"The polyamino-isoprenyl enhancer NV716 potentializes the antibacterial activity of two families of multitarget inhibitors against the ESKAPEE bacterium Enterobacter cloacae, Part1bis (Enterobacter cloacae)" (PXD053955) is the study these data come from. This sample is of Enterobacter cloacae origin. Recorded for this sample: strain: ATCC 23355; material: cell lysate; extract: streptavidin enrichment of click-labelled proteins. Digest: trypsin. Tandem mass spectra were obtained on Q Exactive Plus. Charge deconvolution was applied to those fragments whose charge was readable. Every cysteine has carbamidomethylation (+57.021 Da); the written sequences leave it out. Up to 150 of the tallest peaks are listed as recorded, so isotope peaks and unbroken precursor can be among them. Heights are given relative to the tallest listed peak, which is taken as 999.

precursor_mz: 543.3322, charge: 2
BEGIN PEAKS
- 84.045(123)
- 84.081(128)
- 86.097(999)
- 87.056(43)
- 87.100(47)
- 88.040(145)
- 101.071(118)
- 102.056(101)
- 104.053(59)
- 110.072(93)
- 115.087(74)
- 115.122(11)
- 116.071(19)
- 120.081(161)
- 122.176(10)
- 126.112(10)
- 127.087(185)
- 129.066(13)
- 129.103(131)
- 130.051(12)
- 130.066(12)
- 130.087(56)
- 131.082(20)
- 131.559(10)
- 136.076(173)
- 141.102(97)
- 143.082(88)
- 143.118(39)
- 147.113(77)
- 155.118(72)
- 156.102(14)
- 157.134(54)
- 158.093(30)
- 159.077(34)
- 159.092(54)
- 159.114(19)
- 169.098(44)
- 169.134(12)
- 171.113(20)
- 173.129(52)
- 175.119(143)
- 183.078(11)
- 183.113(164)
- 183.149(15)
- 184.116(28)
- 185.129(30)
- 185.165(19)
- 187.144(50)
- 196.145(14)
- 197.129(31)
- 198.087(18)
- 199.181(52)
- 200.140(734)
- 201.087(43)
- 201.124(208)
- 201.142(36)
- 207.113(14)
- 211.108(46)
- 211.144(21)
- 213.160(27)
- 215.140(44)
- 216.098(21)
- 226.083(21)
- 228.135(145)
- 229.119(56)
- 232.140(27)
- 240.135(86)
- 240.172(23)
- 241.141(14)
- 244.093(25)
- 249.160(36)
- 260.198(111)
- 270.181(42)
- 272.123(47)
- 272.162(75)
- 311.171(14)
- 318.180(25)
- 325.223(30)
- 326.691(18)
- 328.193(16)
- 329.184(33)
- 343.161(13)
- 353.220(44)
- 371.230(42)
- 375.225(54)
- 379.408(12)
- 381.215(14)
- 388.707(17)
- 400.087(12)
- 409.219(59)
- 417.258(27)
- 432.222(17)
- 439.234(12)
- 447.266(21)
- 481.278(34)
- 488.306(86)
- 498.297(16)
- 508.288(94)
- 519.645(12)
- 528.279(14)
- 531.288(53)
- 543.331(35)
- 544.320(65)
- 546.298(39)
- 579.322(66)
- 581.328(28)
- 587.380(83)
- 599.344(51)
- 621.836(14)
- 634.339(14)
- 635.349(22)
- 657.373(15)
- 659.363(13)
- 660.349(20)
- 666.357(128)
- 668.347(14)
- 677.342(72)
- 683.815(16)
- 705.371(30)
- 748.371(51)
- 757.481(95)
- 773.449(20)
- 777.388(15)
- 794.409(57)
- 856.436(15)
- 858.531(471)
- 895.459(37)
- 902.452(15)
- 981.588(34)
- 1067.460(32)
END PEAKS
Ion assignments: [(147.113, "y1"), (260.198, "y2"), (375.225, "y3"), (488.306, "y4"), (587.380, "y5"), (757.481, "y7"), (858.531, "y8"), (228.135, "b2"), (329.184, "b3"), (129.103, "y1-H2O"), (130.087, "y1-NH3"), (211.108, "b2-NH3"), (311.171, "b3-H2O"), (481.278, "b5-H2O"), (581.328, "b6-NH3"), (87.056, "a1"), (200.140, "a2"), (543.331, "precursor++"), (270.181, "int. GIV"), (272.162, "int. ITG"), (371.230, "int. TGIV"), (84.081, "imm K-NH3"), (86.097, "imm L/I"), (88.040, "imm D"), (87.100, "imm L/I isotope"), (201.142, "a2 isotope")]
Best match: NITGIVLDLK, 99%
Modified residues: none
Precursor mass error: +0.6 ppm
Explained intensity: 46%
Bond coverage: 7 of 9
Stretches of unproven order: N1-I2, G4-I5